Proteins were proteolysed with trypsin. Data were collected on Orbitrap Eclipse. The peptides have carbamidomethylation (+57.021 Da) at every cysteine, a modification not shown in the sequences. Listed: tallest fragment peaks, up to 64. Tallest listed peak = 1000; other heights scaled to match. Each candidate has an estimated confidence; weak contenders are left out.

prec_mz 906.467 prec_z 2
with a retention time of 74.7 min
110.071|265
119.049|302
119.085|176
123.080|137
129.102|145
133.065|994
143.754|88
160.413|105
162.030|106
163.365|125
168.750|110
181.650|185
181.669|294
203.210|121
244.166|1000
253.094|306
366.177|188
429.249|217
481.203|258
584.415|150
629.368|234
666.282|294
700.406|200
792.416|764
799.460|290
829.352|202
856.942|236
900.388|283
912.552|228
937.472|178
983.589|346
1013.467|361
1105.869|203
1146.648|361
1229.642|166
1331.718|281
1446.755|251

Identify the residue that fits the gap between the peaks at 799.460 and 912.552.
The observed gap, 113.092, agrees with the residue mass of leucine or isoleucine (L/I), 113.084.

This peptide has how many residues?
The peptide is 18 residues long.

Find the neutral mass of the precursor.
Computed: 1810.919 Da. Method: (m/z − 1.00728) × 2.

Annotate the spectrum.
{"244.166": "y2", "429.249": "y5", "629.368": "y7", "700.406": "y8", "799.460": "y9", "912.552": "y10", "983.589": "y11", "1146.648": "y12", "1331.718": "y14", "1446.755": "y15", "792.416": "y16^2", "856.942": "y17^2", "366.177": "b3", "481.203": "b4", "666.282": "b6", "829.352": "b7", "900.388": "b8", "1013.467": "b9", "129.102": "y1-H2O", "253.094": "internal HD", "110.071": "imm H"}

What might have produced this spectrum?
VEHDGQYAIVASLGGAPK - near certain